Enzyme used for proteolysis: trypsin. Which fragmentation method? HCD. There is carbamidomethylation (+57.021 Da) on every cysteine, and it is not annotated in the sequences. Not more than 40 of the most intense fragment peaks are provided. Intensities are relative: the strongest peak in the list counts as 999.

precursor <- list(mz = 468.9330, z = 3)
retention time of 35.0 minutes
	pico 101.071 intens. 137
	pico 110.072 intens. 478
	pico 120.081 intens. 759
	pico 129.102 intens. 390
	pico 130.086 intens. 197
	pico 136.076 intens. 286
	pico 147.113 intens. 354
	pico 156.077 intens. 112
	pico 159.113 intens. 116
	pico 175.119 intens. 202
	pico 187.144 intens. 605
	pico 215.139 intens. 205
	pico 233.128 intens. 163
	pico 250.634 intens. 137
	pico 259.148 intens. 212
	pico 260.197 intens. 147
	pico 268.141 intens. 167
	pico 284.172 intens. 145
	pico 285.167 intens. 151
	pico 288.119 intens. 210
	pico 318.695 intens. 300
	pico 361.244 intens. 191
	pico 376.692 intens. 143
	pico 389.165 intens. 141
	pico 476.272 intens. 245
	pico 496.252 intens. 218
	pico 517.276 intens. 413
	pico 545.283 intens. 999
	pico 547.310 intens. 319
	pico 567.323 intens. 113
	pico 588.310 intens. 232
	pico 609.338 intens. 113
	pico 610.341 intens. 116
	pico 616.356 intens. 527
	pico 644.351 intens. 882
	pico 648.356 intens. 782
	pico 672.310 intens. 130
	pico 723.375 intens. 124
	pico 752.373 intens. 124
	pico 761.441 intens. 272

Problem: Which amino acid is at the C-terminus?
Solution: Lysine [K].

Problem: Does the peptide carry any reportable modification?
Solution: Modifications to report: none.

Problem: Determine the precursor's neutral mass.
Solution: 1403.777 Da, calculated as (m/z − 1.00728) × 3.

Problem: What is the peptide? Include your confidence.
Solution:
* QRPYVLTADTLK - 0.99

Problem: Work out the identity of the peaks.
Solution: b_4 at 545.283; b_5 at 644.351; y_6 at 648.356; int(LT-CO) at 187.144; a_5 at 616.356; y_1-H2O at 129.102; y_1 at 147.113; y_5 at 547.310; Imm-Y at 136.076; y_7 at 761.441; y_4 at 476.272; int(TAD) at 288.119; int(LT) at 215.139; y_1-NH3 at 130.086; y_3 at 361.244; b_2-NH3 at 268.141; b_2 at 285.167; y_2 at 260.197; int(TADT) at 389.165; a_1 at 101.071

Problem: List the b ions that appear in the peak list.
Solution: b2, b4 and b5.

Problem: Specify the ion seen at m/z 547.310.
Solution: That's y_5 at m/z 547.310, in other words the last 5 residues (ADTLK), charge 1+.